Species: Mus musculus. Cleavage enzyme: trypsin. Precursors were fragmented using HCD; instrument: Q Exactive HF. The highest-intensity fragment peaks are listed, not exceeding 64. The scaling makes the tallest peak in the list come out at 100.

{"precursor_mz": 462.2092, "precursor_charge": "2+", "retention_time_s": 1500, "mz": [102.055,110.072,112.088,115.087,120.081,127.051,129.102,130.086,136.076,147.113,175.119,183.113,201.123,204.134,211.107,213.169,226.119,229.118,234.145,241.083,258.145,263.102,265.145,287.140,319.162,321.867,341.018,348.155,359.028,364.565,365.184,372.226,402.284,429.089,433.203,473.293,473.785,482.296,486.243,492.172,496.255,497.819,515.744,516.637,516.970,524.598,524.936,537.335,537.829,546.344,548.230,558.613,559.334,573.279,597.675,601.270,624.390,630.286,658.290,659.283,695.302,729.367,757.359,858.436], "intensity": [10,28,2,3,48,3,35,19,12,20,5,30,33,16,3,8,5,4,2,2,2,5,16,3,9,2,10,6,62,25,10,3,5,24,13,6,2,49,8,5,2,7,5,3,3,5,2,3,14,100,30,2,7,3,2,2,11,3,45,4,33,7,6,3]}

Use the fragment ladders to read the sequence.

The neutral mass of the precursor (m/z 462.2092, 2+) is 922.404 Da.

y ions read from the C-terminal end; the starting point is water plus a proton (19.018):
y1 147.113: +128.095 = K
y2 204.134: +57.021 = G
y3 319.162: +115.028 = D
y4 433.203: +114.041 = N
y5 548.230: +115.027 = D
y6 695.302: +147.072 = F
From: last y ion; to: whole peptide (MH+); difference: 228.11 = a gap (could be D + L/I, or E + V, or M + P, in either order)

Reading, N- to C-terminus: [228.11 Da]FDNDGK (unresolved stretches are given as masses).

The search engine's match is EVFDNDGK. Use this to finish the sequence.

228.11 = EV (calculated 228.111)
Peptide mass: 922.403 Da (calculated).

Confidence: 0.99
What each peak is:
a(1)	102.06
Imm-F	120.08
y(1)-H2O	129.10
y(1)-NH3	130.09
y(1)	147.11
a(2)	201.12
y(2)	204.13
b(2)-H2O	211.11
b(2)	229.12
y(3)	319.16
y(6)++	348.16
y(4)	433.20
internal FDND	492.17
y(5)	548.23
y(6)	695.30